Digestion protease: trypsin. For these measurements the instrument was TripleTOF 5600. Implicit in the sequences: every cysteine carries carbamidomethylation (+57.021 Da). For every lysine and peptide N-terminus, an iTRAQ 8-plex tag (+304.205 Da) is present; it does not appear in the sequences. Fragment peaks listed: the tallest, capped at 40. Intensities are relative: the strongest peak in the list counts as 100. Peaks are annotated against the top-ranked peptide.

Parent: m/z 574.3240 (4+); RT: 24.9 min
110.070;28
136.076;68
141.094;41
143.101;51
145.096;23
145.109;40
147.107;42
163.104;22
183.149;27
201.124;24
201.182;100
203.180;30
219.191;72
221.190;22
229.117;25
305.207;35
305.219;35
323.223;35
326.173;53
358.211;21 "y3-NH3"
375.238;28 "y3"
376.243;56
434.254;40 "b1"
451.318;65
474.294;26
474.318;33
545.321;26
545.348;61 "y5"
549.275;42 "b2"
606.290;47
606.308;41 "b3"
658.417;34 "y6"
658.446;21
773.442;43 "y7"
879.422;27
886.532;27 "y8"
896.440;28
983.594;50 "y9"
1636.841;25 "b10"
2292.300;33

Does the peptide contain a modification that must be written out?
The answer is no.

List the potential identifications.
1. EDGASDKPLDIAVLSR [99%]

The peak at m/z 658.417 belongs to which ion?
Peak at m/z 658.417, assigned y6: the last 6 residues (IAVLSR), charge 1+.

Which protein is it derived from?
non-specific serine/threonine protein kinase (Ahy_A05g024677, A0A445D743), residues 331 to 346; it is shared, with other genes numbering 1.

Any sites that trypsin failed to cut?
Zero.

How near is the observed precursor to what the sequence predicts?
Calculation gives m/z 574.3258, hence an error of -3.0 ppm.